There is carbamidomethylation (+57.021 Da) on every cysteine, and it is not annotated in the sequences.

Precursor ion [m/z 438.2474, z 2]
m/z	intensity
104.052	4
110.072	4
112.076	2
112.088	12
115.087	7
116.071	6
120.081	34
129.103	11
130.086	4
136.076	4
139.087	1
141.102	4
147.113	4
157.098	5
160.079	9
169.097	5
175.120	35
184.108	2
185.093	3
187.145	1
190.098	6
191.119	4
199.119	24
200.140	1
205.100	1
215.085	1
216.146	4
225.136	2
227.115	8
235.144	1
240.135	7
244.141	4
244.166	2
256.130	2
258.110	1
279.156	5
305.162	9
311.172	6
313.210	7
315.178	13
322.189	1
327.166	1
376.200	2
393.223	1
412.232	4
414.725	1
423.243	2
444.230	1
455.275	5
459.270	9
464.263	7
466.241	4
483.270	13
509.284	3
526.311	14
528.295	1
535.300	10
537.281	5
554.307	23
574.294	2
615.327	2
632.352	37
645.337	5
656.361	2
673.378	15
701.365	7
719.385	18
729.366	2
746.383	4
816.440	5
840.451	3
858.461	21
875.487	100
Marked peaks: 175.120 = y1+, 322.189 = y2+, 393.223 = y3+, 464.263 = y4+, 535.300 = y5+, 632.352 = y6+, 719.385 = y7+, 244.141 = b2+, 412.232 = b4+, 483.270 = b5+, 554.307 = b6+, 305.162 = y2-NH3+, 376.200 = y3-NH3+, 615.327 = y6-NH3+, 227.115 = b2-NH3+, 466.241 = b5-NH3+, 537.281 = b6-NH3+, 216.146 = a2+, 455.275 = a5+, 526.311 = a6+, 875.487 = precursor+, 240.135 = internal PAA, 256.130 = internal SPA, 311.172 = internal PAAA, 327.166 = internal SPAA, 112.088 = immonium R-NH3, 120.081 = immonium F
Likeliest peptide: RSPAAAFR
Assignment confidence: confident, 99%
Mods: none | Chemical formula: C38H62N14O10 | Explained intensity: 62% | Protein: Pyruvate, phosphate dikinase (HMPREF9195_01459, A0AA87NQM2) | Location: 356-363 | Order not fixed by the main ion series: none
Probable second peptide in the scan: MTADANVR/2 at m/z 439.21, with 459.270 = y4+, 574.294 = y5+, 645.337 = y6+, 746.383 = y7+

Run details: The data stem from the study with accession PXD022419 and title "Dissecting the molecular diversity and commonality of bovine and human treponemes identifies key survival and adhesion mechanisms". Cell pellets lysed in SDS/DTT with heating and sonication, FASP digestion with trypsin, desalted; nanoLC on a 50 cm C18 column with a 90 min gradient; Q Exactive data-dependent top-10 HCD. Digestion of the proteins employed trypsin. Which instrument? Q Exactive.